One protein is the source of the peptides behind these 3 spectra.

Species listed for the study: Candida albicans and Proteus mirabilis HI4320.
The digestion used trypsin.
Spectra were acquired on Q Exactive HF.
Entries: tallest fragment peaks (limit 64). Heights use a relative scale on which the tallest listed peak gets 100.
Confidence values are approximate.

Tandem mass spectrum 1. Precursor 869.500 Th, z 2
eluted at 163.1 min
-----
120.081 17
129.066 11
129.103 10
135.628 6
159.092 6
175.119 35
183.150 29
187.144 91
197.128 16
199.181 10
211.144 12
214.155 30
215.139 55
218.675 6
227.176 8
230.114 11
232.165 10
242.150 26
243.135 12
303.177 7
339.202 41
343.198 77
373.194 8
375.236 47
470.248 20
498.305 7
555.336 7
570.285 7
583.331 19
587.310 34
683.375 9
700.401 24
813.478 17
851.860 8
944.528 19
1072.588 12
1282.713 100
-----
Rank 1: TLQIPLQMILPDTVR
Conf.: 99%
Fragment assignments: 175.119 = y(1), 183.150 = int(IP-CO), 187.144 = a(2), 197.128 = b(2)-H2O, 199.181 = int(IL-CO), 211.144 = int(IP), 214.155 = int(LQ-CO), 215.139 = b(2), 227.176 = int(IL), 242.150 = int(LQ), 339.202 = int(QIP), 343.198 = b(3), 373.194 = int(LQM), 375.236 = y(3), 570.285 = y(5)-NH3, 583.331 = int(PLQMI), 587.310 = y(5), 683.375 = y(6)-NH3, 700.401 = y(6), 813.478 = y(7), 944.528 = y(8), 1072.588 = y(9), 1282.713 = y(11)

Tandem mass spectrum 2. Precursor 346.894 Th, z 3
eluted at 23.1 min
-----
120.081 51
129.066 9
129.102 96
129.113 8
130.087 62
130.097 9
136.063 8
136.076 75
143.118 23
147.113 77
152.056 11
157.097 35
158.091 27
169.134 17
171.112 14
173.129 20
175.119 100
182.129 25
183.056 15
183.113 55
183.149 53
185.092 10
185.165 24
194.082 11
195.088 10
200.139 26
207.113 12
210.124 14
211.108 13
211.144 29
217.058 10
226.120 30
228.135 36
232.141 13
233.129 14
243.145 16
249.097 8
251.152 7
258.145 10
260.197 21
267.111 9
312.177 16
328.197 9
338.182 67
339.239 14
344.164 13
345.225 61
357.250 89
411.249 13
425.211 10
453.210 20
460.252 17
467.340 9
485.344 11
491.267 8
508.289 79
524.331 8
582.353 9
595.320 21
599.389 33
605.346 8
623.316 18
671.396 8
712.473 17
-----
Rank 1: VQVINKPIK
Conf.: 99%
Fragment assignments: 129.102 = y(1)-H2O, 130.087 = y(1)-NH3, 147.113 = y(1), 200.139 = a(2), 210.124 = b(2)-H2O, 211.108 = b(2)-NH3, 228.135 = b(2), 260.197 = y(2), 339.239 = y(3)-H2O, 357.250 = y(3), 485.344 = y(4), 599.389 = y(5), 712.473 = y(6)

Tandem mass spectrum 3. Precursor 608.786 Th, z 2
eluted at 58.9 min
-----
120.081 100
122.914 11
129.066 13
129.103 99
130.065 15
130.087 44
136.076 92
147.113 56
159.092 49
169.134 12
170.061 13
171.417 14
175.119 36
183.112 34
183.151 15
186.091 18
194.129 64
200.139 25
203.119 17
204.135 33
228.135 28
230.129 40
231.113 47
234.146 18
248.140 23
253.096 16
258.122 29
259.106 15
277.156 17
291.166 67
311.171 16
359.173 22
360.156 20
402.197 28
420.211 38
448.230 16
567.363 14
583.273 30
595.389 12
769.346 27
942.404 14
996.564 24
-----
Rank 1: QFTAWYESGK
Conf.: 99%
Fragment assignments: 120.081 = F immonium, 129.103 = y(1)-H2O, 130.087 = y(1)-NH3, 136.076 = Y immonium, 147.113 = y(1), 159.092 = W immonium, 204.135 = y(2), 248.140 = a(2), 258.122 = b(2)-H2O, 259.106 = b(2)-NH3, 291.166 = y(3), 359.173 = b(3)-H2O, 360.156 = b(3)-NH3, 402.197 = y(4)-H2O, 420.211 = y(4), 583.273 = y(5), 769.346 = y(6)

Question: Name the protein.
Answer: Peptidoglycan-binding protein (PMI1410, B4EX45, Proteus mirabilis).

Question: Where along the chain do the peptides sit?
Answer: TLQIPLQMILPDTVR (81-95), VQVINKPIK (230-238), QFTAWYESGK (273-282).

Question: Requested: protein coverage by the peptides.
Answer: A total of 34 of 305 residues (11%).